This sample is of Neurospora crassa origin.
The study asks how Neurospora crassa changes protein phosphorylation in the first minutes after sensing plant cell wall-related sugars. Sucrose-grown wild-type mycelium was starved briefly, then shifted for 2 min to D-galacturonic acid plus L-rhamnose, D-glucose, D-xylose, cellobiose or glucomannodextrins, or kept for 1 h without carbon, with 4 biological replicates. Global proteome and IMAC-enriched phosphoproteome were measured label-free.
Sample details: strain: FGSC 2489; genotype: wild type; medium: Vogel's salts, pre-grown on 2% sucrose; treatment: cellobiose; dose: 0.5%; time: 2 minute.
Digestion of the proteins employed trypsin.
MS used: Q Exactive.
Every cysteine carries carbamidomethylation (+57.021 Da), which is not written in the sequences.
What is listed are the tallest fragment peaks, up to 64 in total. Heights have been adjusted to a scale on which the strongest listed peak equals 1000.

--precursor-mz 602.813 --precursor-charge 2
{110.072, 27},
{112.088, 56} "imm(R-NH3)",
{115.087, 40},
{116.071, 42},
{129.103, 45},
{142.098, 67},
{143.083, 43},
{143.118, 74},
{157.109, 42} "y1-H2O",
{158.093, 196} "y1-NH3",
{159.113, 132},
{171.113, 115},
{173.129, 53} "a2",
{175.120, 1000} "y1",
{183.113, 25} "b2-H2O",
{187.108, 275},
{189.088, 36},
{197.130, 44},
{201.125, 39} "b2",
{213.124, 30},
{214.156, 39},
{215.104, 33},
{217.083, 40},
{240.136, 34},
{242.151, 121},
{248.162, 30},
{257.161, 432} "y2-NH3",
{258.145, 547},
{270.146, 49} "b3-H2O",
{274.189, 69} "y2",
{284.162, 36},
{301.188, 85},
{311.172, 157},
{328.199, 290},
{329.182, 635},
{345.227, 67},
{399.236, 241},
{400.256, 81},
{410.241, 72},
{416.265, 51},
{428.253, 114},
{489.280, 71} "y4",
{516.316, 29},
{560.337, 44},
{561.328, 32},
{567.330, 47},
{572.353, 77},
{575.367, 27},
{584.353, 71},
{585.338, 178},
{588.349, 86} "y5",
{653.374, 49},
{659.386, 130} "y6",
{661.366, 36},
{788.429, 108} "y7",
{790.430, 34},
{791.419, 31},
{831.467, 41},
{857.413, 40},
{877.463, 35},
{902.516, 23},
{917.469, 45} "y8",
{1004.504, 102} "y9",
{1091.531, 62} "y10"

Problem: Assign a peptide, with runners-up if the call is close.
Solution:
* LSSEEAVNTVR (0.99)

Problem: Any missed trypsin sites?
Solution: The peptide contains none.

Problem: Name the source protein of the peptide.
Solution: Ribosome biogenesis protein erb1 (erb1, Q7SEM3), residues 472 to 482.

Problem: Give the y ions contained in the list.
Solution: y1, y2, y4, y5, y6, y7, y8, y9 and y10.

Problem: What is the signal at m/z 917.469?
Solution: Identity of m/z 917.469: y8 - the last 8 residues (EEAVNTVR), charge 1+.